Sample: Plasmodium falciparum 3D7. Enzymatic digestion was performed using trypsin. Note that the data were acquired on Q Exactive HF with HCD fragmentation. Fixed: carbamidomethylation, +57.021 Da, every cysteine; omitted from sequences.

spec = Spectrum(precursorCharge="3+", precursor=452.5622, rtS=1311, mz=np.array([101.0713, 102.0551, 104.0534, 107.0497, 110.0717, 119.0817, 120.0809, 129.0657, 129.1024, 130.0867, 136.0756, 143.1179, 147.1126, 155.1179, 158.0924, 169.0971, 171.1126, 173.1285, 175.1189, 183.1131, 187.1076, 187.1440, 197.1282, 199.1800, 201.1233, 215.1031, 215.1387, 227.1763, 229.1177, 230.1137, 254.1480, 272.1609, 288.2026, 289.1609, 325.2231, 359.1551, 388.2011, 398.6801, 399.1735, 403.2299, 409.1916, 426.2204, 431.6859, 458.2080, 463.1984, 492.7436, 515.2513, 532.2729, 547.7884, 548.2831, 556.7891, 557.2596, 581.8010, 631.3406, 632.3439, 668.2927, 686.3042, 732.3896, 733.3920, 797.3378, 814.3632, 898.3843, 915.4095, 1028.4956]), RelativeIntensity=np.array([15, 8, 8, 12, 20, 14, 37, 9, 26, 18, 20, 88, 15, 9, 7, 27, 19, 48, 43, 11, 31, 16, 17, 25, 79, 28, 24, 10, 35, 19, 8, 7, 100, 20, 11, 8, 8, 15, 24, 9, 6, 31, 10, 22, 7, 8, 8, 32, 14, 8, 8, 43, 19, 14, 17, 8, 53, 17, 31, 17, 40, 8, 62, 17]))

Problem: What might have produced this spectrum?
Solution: VDILTQEMHNR [0.99]

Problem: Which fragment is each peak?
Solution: Imm-Q at 101.07; Imm-E at 102.06; Imm-M at 104.05; Imm-H at 110.07; y1-NH3 at 158.09; y1 at 175.12; a2 at 187.11; b2 at 215.10; y2 at 289.16; internal-TQE at 359.16; y6-H2O^2+ at 398.68; y6-NH3^2+ at 399.17; y3-NH3 at 409.19; y3 at 426.22; y7^2+ at 458.21; y4 at 557.26; y5-H2O at 668.29; y5 at 686.30; y6-NH3 at 797.34; y6 at 814.36; y7-NH3 at 898.38; y7 at 915.41; y8 at 1028.50